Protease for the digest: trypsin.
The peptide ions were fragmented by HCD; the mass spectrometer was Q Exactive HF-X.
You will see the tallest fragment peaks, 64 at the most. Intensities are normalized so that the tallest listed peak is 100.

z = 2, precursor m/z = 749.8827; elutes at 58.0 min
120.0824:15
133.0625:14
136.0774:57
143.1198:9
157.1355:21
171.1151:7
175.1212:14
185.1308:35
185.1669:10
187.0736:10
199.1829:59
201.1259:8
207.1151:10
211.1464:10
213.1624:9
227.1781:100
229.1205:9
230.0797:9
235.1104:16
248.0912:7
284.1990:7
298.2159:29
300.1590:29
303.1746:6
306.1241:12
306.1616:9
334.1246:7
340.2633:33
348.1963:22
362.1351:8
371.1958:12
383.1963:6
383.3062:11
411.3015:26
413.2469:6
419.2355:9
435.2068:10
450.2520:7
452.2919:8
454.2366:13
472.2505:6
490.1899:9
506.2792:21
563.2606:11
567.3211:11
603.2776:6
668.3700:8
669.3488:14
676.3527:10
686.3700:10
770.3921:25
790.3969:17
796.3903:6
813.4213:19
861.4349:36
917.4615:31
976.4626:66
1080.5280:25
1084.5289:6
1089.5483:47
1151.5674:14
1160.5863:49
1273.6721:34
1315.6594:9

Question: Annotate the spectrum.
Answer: 120.0824 Imm-F | 136.0774 Imm-Y | 157.1355 a2 | 175.1212 y1 | 185.1308 b2 | 348.1963 b3 | 419.2355 b4 | 506.2792 y4 | 669.3488 y5 | 770.3921 y6 | 917.4615 y7 | 1080.5280 y8 | 1151.5674 y9

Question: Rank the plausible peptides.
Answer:
1) LAYAYFTYPFSR (99%)
Looks chimeric with: ILLALDANLQEMR [z=2] - 227.1781 b2 | 306.1616 y2 | 340.2633 b3 | 411.3015 b4 | 435.2068 y3 | 676.3527 y5 | 790.3969 y6 | 861.4349 y7 | 976.4626 y8 | 1089.5483 y9 | 1160.5863 y10 | 1273.6721 y11